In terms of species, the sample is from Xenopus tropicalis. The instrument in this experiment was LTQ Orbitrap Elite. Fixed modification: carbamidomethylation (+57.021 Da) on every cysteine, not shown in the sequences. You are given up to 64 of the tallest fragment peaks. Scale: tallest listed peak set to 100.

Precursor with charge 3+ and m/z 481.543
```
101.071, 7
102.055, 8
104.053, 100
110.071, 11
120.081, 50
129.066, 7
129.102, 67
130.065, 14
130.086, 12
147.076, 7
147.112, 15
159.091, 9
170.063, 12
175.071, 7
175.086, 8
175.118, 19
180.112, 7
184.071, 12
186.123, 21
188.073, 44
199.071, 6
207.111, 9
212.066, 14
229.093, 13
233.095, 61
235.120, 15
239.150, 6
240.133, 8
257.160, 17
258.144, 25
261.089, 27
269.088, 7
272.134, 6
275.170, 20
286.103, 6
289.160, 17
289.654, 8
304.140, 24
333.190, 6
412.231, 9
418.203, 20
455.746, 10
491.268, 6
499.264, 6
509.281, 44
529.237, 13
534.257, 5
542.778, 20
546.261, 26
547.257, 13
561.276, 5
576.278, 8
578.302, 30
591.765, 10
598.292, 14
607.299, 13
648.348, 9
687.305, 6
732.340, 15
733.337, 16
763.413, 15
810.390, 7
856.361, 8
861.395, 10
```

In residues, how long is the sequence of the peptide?
Its length is 12 residues.

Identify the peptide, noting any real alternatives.
MESSFGKS[Phospho]PHQK
Probability: 99%

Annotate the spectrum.
imm. M 104.053, y1-18 129.102, a2 233.095, imm. F 120.081, y4 509.281, y5-98 578.302, b2 261.089, y2-17 258.144, int(GK) 186.123, y2 275.170, y10-98^2 542.778, y2-18 257.160, y7-98 763.413, y1 147.112, int(PH) 235.120, y11-98^2 607.299, y1-17 130.086, imm. H 110.071, y7 861.395, y10^2 591.765, y8-98^2 455.746, y3 412.231, y5-98^2 289.654, imm. E 102.055, int(SS) 175.071, imm. Q 101.071, int(SS-28) 147.076, y9-98^2 499.264, int(FGK) 333.190, y4-18 491.268

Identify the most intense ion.
The peak at m/z 104.053 comes from imm. M, that is, the immonium ion of methionine.

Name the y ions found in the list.
y1, y2, y3, y4, y7 and y10.

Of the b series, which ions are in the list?
b2.

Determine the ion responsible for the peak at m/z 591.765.
The signal at m/z 591.765 corresponds to y10^2, namely the last 10 residues (SSFGKSPHQK), charge 2+.